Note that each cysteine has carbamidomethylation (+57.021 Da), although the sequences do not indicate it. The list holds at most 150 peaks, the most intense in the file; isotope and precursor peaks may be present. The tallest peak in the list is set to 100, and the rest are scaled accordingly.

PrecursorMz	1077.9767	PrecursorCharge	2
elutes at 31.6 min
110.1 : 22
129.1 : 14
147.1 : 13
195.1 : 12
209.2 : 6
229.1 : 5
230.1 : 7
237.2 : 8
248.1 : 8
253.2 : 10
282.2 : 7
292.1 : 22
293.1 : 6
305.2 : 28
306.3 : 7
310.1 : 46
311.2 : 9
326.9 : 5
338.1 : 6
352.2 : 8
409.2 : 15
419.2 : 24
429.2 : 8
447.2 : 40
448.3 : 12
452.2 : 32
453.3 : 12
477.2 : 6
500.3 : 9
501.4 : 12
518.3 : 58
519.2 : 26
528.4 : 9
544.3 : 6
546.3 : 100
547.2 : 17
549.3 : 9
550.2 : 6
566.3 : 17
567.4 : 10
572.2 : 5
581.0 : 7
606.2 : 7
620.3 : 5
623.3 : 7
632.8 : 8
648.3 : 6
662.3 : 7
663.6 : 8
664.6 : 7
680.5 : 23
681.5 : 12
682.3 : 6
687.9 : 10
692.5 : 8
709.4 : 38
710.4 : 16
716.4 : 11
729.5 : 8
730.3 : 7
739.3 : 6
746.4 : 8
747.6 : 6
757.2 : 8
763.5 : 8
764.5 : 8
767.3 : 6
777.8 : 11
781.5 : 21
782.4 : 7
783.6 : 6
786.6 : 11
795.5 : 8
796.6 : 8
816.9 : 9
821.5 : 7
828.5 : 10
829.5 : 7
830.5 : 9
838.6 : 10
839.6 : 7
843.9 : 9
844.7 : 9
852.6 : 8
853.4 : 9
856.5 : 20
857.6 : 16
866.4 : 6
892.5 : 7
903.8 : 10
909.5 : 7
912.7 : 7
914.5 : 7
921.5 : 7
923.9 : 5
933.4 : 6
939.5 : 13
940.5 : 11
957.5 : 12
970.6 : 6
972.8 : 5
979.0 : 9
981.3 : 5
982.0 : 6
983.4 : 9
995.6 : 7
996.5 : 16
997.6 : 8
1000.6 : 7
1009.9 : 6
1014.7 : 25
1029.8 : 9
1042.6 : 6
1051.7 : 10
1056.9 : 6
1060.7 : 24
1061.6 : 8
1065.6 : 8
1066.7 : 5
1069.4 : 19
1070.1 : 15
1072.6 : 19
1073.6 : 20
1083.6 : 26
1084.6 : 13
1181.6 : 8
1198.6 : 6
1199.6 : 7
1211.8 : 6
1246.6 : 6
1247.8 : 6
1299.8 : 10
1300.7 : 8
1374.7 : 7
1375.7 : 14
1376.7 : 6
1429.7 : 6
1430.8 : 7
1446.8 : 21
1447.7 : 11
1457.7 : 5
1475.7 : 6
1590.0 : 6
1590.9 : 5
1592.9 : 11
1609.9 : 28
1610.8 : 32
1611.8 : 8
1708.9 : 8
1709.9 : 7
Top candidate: HGDHVYFTDSSQTNNFGTK
Confidence in the match: very high
Modified residues: none; Elemental formula: C93H131N27O33; Matched intensity: 55%; Cleavages seen: 17 of 18; From protein: Strictosidine synthase subfamily protein (TGRH88_014320, A0A7J6KBD1); Neutral mass: 2153.939 Da; Residues the ladder does not order: H1-G2
Fragment matches: y1-H2O+ (129.1), y1+ (147.1), b2+ (195.1), y2+ (248.1), a3+ (282.2), b3-H2O+ (292.1), y3+ (305.2), b3+ (310.1), a4+ (419.2), b4-H2O+ (429.2), b4+ (447.2), b4+ 13C (448.3), y4+ (452.2), y4+ 13C (453.3), a5+ (518.3), b5-H2O+ (528.4), b5+ (546.3), b5+ 13C (547.2), y5-NH3+ (549.3), y5+ (566.3), y6+ (680.5), b6+ (709.4), b6+ 13C (710.4), y7-H2O+ (763.5), y7-NH3+ (764.5), y7+ (781.5), y7+ 13C (782.4), a7+ (828.5), b7-H2O+ (838.6), b7-H2O+ 13C (839.6), b7+ (856.5), y8-NH3+ (892.5), y8+ (909.5), b8-H2O+ (939.5), b8+ (957.5), y9+ (996.5), y9+ 13C (997.6), y10-H2O+ (1065.6), precursor-H2O++ (1069.4), b9+ (1072.6), y10+ (1083.6), y10+ 13C (1084.6), y11-NH3+ (1181.6), y11+ (1198.6), b11+ (1246.6), y12+ (1299.8), y12+ 13C (1300.7), b12+ (1374.7), y13-NH3+ (1429.7), y13-NH3+ 13C (1430.8), y13+ (1446.8), y13+ 13C (1447.7), b13-H2O+ (1457.7), b13+ (1475.7), y14+ (1609.9), y14+ 13C (1610.8), y15+ (1708.9), y15+ 13C (1709.9)

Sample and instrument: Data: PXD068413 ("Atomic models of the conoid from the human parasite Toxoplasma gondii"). Species sampled: Toxoplasma gondii. Proteins were cut into peptides with trypsin. The instrument used was Orbitrap Eclipse. Fragment tolerance: 0.5 m/z.